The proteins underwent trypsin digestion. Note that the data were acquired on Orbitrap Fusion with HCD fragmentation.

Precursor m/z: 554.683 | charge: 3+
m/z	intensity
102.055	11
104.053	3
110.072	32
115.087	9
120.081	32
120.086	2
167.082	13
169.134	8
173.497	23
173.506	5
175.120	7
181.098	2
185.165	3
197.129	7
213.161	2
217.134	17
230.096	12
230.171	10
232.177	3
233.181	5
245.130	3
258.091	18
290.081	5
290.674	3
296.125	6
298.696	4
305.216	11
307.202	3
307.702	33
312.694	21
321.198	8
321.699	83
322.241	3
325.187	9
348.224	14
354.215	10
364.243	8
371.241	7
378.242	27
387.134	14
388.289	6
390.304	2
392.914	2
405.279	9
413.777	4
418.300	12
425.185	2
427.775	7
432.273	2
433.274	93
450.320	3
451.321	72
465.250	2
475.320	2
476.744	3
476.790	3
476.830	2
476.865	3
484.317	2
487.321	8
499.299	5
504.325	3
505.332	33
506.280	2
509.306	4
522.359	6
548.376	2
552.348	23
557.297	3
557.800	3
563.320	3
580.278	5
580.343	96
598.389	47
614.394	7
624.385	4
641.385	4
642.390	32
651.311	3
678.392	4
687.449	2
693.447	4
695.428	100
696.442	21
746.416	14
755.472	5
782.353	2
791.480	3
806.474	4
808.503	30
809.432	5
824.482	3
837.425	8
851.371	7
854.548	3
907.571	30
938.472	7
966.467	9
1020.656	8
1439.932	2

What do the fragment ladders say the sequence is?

The neutral mass of the precursor (m/z 554.683, 3+) is 1661.027 Da.

Beginning at water plus a proton (19.018), read the y ions from the C-terminus:
y1 175.120: +156.102 = R
y3 371.241: +196.121 = a gap, perhaps P + V
y4 499.299: +128.058 = Q
y6 695.428: +196.129 = a gap, perhaps P + V
y7 808.503: +113.075 = L/I
y8 907.571: +99.068 = V
y9 1020.656: +113.085 = L/I
The last y ion falls 641.38 short of MH+, which corresponds to a stretch that the mass alone does not identify

From the N-terminus, the b series, with one proton (1.007) as its origin:
b1 418.300: +417.293 = L/I with the terminal +304.21
b2 505.332: +87.032 = S
b3 642.390: +137.058 = H
b4 755.472: +113.082 = L/I
b5 854.548: +99.076 = V

What the steps support is [TMTpro]-LSHLVL[gap 196.129]Q[gap 196.121]R; they leave the rest open. I and L are not distinguished.

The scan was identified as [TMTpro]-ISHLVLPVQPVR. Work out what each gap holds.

Gap 196.129 -> PV (196.121)
Gap 196.121 -> PV (196.121)
Peptide mass: 1661.031 Da (calculated).

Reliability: 0.99
Ions assigned: Imm-H = 110.072; y1 = 175.120; whole tag = 305.216; b3-H2O(2+) = 312.694; b3(2+) = 321.699; internal-PVQ = 325.187; y3-NH3 = 354.215; y3 = 371.241; b4(2+) = 378.242; a1 = 390.304; b1 = 418.300; b5(2+) = 427.775; b6(2+) = 484.317; b2-H2O = 487.321; y4 = 499.299; b2 = 505.332; a3 = 614.394; b3-H2O = 624.385; b3 = 642.390; y6-NH3 = 678.392; y6 = 695.428; b4 = 755.472; y7-NH3 = 791.480; y7 = 808.503; b5 = 854.548; y8 = 907.571; y9 = 1020.656